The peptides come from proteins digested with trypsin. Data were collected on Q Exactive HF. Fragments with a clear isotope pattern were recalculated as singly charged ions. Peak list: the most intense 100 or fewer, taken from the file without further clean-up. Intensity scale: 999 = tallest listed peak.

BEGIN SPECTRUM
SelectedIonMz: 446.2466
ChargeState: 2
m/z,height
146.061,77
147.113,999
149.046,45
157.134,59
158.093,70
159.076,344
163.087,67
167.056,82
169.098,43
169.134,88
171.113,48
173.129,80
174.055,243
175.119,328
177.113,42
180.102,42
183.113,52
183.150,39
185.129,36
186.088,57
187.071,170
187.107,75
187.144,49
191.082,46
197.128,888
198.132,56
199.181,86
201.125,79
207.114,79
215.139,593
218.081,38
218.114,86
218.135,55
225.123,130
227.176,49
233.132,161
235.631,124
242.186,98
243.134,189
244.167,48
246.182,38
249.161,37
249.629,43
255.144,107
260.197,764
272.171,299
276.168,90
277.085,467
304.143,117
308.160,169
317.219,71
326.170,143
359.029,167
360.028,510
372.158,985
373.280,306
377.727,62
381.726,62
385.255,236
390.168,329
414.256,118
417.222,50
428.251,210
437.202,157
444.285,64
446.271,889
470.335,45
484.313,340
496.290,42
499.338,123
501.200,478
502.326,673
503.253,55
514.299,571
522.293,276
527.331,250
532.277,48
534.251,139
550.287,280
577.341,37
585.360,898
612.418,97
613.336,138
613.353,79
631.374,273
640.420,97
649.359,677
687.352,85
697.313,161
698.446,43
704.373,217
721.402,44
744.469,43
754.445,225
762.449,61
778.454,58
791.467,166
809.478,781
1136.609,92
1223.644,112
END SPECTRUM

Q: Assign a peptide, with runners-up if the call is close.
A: ELM(ox)ELLK (prob. 99%)

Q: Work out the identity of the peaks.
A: y1 = 147.113, y2 = 260.197, y3 = 373.280, y4 = 502.326, y5 = 649.359, y6 = 762.449, y6(2+) = 381.726, b2 = 243.134, b3 = 390.168, y2-18 = 242.186, y4-18 = 484.313, y5-64 = 585.360, y6-64 = 698.446, b2-18 = 225.123, b3-64 = 326.170, b3-18 = 372.158, b4-18 = 501.200, a2 = 215.139, int. LM(ox)EL = 503.253

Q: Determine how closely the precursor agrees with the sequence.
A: theoretical_mz=446.2464; error=+0.4 ppm.

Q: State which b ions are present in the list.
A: b2 and b3.

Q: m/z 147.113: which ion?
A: The signal at m/z 147.113 is annotated y1: the last residue (K), charge 1+.